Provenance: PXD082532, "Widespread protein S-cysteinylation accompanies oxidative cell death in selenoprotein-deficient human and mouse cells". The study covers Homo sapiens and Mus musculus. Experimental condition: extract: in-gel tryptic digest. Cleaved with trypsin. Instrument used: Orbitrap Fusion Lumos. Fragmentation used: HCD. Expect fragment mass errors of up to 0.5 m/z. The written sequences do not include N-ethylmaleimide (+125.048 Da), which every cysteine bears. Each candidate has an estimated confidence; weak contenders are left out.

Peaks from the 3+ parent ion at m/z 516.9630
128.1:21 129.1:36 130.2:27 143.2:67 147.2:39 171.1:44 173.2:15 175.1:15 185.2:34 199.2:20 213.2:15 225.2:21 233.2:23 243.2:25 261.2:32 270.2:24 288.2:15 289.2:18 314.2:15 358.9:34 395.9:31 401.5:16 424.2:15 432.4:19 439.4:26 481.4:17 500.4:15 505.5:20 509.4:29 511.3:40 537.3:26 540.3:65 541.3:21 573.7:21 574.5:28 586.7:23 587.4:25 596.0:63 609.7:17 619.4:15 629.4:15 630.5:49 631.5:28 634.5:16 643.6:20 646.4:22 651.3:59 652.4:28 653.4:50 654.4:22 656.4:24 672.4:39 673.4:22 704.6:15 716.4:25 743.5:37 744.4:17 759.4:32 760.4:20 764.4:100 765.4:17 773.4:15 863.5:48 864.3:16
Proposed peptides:
1. (ac)-RLIDLHSPSEIVK, 80%
2. another sequence or form, 20%
Observed mass: 1547.867 Da
Peak assignments:
540.3,b4+
596.0,b10++
653.4,b5+
171.1,a1+
511.3,parent-H2O+++
147.2,y1+
672.4,y6+
129.1,y1-H2O+
759.4,y7+
395.9,b6++
439.4,b7++
654.4,b5+ 13C
673.4,y6+ 13C
541.3,b4+ 13C
505.5,y9++
760.4,y7+ 13C
199.2,b1+
288.2,y5++
619.4,y11++
213.2,b3++